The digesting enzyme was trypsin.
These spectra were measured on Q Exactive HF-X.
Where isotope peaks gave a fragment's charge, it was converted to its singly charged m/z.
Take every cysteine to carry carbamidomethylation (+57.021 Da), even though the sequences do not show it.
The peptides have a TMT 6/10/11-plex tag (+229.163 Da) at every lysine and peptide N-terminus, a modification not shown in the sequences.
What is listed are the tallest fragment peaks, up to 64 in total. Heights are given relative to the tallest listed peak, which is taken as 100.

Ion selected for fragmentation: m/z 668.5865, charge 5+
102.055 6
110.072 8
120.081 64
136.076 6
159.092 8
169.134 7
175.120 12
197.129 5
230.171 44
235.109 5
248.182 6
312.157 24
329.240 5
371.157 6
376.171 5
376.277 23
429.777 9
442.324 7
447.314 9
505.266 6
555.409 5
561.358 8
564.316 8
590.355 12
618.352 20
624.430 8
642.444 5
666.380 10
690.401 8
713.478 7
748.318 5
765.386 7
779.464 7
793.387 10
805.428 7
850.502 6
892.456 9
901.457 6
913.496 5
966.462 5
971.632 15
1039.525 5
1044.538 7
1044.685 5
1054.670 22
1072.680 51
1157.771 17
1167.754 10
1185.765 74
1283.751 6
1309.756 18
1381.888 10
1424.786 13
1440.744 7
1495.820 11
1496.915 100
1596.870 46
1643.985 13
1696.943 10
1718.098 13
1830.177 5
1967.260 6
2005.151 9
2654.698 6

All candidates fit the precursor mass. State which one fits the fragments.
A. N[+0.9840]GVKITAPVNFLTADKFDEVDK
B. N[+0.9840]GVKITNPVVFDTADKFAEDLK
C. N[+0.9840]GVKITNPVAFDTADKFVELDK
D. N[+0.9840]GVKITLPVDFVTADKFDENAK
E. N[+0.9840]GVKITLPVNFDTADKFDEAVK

Option D, N[+0.9840]GVKITLPVDFVTADKFDENAK. b and y ions that find a matching peak: 5 for A, 5 for B, 6 for C, 16 for D and 8 for E.

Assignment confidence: high, 85%
Marked peaks: Imm-E at 102.055; Imm-F at 120.081; int. PV-CO at 169.134; int. PV at 197.129; cleaved tag at 230.171; int. PVD at 312.157; y1 at 376.277; b4++ at 429.777; y2 at 447.314; y3 at 561.358; y4 at 690.401; y5 at 805.428; y12-NH3++ at 913.496; b5 at 971.632; a6 at 1044.685; b6-H2O at 1054.670; b6 at 1072.680; a7 at 1157.771; b7-H2O at 1167.754; b7 at 1185.765; y7 at 1309.756; b9 at 1381.888; y8 at 1424.786; y9 at 1495.820; b10 at 1496.915; y10 at 1596.870; b11 at 1643.985